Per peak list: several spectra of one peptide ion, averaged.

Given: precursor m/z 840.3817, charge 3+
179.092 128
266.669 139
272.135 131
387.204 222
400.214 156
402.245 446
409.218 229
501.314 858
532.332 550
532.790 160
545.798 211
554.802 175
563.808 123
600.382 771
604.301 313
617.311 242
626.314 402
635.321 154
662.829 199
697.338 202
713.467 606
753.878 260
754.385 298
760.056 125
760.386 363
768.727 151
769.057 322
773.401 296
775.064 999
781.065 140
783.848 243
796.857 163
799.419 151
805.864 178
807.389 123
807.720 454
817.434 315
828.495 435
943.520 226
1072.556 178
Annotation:
402.25,y3 +INR
501.31,y4 +V
600.38,y5 +V
713.47,y6 +L
828.50,y7 +D
943.52,y8 +D
1072.56,y9 +E
662.83,y11 2+ +HD
532.33,b2 +(+144.10)-K(+144.10)D
266.67,b2 2+
272.14,y2-NH3
697.34,y12-H3PO4 2+
753.88,y13-H3PO4 2+
817.43,b5-H3PO4
409.22,b5-H3PO4 2+
807.72,parent-H3PO4 3+
754.39,y13-H3PO4 2+ M+1
Putative peptide: (+144.10)-K(+144.10)DTS(+79.97)DIS(+79.97)HDEDDLVVINR
Confidence: likely
Other contenders: (+144.10)-K(+144.10)DT(+79.97)SDIS(+79.97)HDEDDLVVINR [unlikely]
The doubt is over which residue is modified.

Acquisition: Sample origin: Plasmodium falciparum. Acquired with HCD fragmentation.